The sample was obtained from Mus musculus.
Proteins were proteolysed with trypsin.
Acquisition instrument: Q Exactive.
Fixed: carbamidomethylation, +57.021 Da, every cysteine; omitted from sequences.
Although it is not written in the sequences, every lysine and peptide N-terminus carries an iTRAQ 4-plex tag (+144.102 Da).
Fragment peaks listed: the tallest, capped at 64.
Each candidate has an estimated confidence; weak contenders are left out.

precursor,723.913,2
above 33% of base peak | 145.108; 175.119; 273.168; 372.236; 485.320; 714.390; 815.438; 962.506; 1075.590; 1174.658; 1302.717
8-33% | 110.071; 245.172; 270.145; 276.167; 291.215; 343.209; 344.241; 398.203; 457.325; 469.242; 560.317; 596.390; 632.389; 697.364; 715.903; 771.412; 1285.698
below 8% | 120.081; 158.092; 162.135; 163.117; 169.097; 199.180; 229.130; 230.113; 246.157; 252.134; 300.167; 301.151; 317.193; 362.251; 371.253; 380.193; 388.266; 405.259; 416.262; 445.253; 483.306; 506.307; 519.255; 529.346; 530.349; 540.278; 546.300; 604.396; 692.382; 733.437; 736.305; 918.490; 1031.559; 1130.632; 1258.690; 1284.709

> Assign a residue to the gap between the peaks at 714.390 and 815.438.
Observed 101.048, residue mass 101.048, matched to threonine (T).

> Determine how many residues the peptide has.
Its length is 12 residues.

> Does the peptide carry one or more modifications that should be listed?
No reportable modification.

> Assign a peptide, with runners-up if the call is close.
QVLFTPATQAAR
Reliability: 0.99

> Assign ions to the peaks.
175.12 y1 +R, 246.16 y2 +A, 317.19 y3 +A, 445.25 y4 +Q, 546.30 y5 +T, 714.39 y7 +PA, 815.44 y8 +T, 962.51 y9 +F, 1075.59 y10 +L, 1174.66 y11 +V, 273.17 b1 +Q, 372.24 b2 +V, 485.32 b3 +L, 632.39 b4 +F, 733.44 b5 +T, 1130.63 b9, 158.09 y1-NH3, 229.13 y2-NH3, 300.17 y3-NH3, 697.36 y7-NH3, 245.17 a1, 344.24 a2, 457.33 a3, 604.40 a4, 169.10 internal PA, 230.11 internal TQ, 252.13 internal TPA-H2O, 270.15 internal TPA, 301.15 internal ATQ, 398.20 internal PATQ, 469.24 internal PATQA, 540.28 internal PATQAA, 120.08 immonium F, 145.11 whole tag

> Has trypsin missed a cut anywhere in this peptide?
Zero.

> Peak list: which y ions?
y1, y2, y3, y4, y5, y7, y8, y9, y10 and y11.